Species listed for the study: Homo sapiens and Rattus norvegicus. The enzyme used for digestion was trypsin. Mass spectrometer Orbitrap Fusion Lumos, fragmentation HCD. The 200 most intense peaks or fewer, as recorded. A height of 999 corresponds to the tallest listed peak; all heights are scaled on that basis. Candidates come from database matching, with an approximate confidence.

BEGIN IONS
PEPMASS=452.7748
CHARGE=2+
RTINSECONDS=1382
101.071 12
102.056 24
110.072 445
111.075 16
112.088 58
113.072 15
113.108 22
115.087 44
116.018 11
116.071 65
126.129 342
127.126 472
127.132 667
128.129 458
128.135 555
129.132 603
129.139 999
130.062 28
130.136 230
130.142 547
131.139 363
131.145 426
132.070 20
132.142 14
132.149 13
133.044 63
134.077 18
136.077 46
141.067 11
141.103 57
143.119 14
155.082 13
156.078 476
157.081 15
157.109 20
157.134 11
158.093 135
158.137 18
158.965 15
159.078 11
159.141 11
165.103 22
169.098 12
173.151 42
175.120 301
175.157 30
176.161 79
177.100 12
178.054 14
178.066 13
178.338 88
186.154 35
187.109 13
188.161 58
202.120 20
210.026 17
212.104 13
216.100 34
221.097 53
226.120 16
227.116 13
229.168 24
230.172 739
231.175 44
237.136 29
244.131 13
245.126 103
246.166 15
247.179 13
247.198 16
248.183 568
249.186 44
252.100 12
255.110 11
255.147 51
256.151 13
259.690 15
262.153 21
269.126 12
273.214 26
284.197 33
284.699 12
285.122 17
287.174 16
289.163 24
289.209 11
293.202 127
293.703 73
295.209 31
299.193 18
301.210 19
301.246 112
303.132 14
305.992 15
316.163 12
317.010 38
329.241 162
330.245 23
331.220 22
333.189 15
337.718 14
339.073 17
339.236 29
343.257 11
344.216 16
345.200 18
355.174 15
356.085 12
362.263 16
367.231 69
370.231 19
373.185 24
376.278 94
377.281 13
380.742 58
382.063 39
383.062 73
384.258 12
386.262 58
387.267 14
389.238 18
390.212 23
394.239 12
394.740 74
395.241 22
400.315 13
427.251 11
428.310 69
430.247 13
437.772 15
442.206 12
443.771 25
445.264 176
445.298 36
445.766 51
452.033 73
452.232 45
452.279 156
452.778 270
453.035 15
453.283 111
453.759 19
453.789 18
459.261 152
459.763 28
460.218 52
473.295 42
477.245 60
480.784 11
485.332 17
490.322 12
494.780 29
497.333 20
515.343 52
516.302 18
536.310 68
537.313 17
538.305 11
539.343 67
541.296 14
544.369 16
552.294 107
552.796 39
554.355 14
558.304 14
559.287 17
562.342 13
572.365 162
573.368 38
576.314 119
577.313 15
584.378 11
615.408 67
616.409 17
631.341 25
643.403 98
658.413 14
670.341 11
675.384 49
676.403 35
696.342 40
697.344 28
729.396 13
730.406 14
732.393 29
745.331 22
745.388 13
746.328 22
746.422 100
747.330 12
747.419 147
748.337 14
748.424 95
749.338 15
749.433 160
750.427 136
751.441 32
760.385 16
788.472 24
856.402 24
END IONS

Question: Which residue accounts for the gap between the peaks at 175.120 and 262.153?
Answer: The gap equals 87.033 and corresponds to serine (S), which has a residue mass of 87.032.

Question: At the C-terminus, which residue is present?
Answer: Arginine, symbol R.

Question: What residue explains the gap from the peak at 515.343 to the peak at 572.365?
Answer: A residue mass of 57.021, that of glycine (G), matches the observed gap of 57.022.

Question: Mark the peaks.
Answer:
175.120	y1
262.153	y2
333.189	y3
390.212	y4
477.245	y5
576.314	y6
329.241	b1
428.310	b2
515.343	b3
572.365	b4
643.403	b5
157.109	y1-H2O
158.093	y1-NH3
245.126	y2-NH3
316.163	y3-NH3
373.185	y4-NH3
460.218	y5-NH3
558.304	y6-H2O
559.287	y6-NH3
497.333	b3-H2O
554.355	b4-H2O
301.246	a1
400.315	a2
544.369	a4
615.408	a5
443.771	precursor-H2O++
452.778	precursor++
216.100	internal SGA
226.120	internal VSG-H2O
244.131	internal VSG
303.132	internal SGAS
112.088	imm R-NH3
230.172	intact tag
126.129	reporter
127.126	reporter
127.132	reporter
128.129	reporter
128.135	reporter
129.132	reporter
129.139	reporter
130.136	reporter
130.142	reporter
131.139	reporter
131.145	reporter
132.142	reporter M+1
132.149	reporter M+1
231.175	intact tag M+1
330.245	b1 M+1
453.283	precursor++ M+1
453.789	precursor++ M+2
573.368	b4 M+1
577.313	y6 M+1
616.409	a5 M+1

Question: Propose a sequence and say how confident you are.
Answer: (+229.16)-VVSGASR (0.99)

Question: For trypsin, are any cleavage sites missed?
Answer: There are none.